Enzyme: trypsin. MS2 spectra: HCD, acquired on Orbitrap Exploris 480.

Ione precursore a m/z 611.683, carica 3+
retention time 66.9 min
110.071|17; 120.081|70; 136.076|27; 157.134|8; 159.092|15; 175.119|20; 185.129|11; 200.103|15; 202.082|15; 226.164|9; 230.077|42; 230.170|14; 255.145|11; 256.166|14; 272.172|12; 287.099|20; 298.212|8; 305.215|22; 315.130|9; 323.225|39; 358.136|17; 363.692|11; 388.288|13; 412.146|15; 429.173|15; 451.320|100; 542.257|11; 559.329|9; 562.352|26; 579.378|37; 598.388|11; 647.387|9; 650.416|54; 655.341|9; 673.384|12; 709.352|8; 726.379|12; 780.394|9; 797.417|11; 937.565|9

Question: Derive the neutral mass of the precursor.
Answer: Take the m/z, subtract 1.00728, multiply what remains by 3, and you get 1832.027 Da.

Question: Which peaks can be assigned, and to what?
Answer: y(1) +K[TMTpro] 451.320 | y(1)(2+) 226.164 | y(2) +Q 579.378 | y(3) +A 650.416 | y(6) +SSI 937.565 | b(2) +ND 230.077 | b(3) +G 287.099 | b(4) +A 358.136 | b(5) +A 429.173 | b(6) +I 542.257 | b(7) +L 655.341 | b(8) +A 726.379 | b(9) +A 797.417 | y(2)-17 562.352 | b(5)-17 412.146 | b(8)-17 709.352 | b(9)-17 780.394 | a(2) 202.082 | int. AI-28 157.134 | int. AI 185.129 | int. AQ 200.103 | int. AAI 256.166 | int. AIL 298.212 | int. DGAA 315.130 | cleaved tag 305.215

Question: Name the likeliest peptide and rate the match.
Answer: NDGAAILAAVSSIAQK[TMTpro] 0.99

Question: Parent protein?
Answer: NADH-ubiquinone oxidoreductase 75 kDa subunit, mitochondrial (NDUFS1, P28331), residues 484 to 499.

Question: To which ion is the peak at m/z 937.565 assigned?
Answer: The ion y(6) gives the peak at m/z 937.565; it corresponds to the last 6 residues (SSIAQK), charge 1+.